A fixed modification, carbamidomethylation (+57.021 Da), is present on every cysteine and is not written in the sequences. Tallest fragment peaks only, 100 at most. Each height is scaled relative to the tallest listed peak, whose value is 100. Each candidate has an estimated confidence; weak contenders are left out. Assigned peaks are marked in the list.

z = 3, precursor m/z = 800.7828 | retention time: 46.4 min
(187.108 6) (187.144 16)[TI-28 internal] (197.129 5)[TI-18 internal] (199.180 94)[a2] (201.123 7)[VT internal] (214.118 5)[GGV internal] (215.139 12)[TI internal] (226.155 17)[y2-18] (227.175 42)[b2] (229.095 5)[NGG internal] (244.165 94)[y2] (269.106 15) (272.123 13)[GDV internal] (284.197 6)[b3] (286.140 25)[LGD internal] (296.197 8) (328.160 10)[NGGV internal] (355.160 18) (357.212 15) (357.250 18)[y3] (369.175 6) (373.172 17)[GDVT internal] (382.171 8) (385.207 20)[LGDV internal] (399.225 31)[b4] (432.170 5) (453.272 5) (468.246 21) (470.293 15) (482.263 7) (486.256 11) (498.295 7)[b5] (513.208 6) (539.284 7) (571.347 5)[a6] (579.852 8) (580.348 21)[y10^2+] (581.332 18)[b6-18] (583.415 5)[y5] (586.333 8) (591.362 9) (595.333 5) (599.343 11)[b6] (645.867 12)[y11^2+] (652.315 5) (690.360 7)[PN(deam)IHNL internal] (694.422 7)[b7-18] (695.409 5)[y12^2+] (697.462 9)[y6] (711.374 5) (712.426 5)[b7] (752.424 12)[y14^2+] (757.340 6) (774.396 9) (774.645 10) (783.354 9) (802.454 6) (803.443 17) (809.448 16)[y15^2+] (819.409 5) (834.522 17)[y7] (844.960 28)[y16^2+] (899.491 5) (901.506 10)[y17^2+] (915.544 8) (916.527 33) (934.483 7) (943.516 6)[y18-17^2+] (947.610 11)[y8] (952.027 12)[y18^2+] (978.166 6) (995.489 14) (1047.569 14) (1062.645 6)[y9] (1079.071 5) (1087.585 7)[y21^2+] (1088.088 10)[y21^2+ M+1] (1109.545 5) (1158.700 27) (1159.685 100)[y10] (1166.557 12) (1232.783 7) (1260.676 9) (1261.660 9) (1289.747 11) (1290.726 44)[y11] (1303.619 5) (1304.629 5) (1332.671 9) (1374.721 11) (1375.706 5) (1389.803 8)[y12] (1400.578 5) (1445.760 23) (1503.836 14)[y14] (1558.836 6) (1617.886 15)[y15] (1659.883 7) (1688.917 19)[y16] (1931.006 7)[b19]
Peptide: LLGDVTIANGGVMPN(deam)IHNLLLPK [99%]
Modifications: deamidation on N15; Elemental formula: C108H182N28O31S; Theoretical neutral mass: 2399.3247 Da; Mass error: +0.8 ppm; Measured neutral mass: 2399.327 Da

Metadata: The origin of the sample is Nicotiana benthamiana. Recorded for this sample: material: leaf; treatment: vehicle (DMSO). Protease for the digest: trypsin. Instrument = Q Exactive; fragmentation = HCD.